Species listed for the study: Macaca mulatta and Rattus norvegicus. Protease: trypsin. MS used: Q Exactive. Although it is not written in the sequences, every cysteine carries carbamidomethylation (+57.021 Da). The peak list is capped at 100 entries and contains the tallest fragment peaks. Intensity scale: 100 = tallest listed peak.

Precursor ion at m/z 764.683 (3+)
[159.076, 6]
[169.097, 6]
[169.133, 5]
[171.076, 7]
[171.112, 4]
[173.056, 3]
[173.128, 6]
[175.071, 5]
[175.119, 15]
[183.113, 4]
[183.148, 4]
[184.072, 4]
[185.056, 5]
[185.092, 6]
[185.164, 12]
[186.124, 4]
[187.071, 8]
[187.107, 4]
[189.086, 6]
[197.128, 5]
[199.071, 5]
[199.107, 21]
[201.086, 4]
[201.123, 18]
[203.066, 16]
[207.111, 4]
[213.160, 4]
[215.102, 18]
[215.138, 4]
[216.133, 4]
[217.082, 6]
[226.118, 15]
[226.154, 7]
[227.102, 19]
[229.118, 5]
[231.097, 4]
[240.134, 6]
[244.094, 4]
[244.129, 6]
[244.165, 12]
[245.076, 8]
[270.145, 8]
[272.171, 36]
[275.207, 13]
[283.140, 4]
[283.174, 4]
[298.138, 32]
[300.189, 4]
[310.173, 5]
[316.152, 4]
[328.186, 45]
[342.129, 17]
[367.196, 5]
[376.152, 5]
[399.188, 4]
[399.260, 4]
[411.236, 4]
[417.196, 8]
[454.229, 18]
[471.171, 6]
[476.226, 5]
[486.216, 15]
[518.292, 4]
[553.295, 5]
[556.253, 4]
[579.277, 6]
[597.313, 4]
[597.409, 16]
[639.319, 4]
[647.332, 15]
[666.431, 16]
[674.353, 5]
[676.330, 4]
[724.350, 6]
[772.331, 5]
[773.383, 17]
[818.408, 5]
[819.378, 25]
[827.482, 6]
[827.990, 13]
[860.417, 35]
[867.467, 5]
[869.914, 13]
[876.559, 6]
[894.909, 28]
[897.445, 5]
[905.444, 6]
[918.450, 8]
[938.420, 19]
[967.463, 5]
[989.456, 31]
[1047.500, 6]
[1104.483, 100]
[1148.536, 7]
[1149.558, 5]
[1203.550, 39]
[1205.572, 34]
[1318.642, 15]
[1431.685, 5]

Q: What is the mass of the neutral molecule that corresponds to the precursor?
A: Applying (m/z − 1.00728) × 3 yields 2291.027 Da.

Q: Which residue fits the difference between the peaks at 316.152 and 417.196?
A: The observed gap, 101.044, agrees with the residue mass of threonine (T), 101.048.

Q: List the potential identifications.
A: {"DSLTSPEDELGTEVGDEAGDKK": "99%"}

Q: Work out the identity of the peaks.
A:
ion	m/z
y12	1205.572
b3-H2O	298.138
y17(2+)	894.909
y8	819.378
y18(2+)	938.420
internal-PED	342.129
b2	203.066
y6	647.332
y13	1318.642
b5-H2O	486.216
y2	275.207
b4	417.196
y9	918.450
y11	1148.536
internal-PEDE	471.171
y10	1047.500
y14(2+)	724.350
a2	175.071
b2-H2O	185.056
internal-AGD	244.094
y5	518.292
b4-H2O	399.188
y3-NH3(2+)	187.107
b3	316.152

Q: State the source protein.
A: Family with sequence similarity 171 member A2 (FAM171A2, A0A1D5QCN3, Macaca mulatta), residues 787 to 808.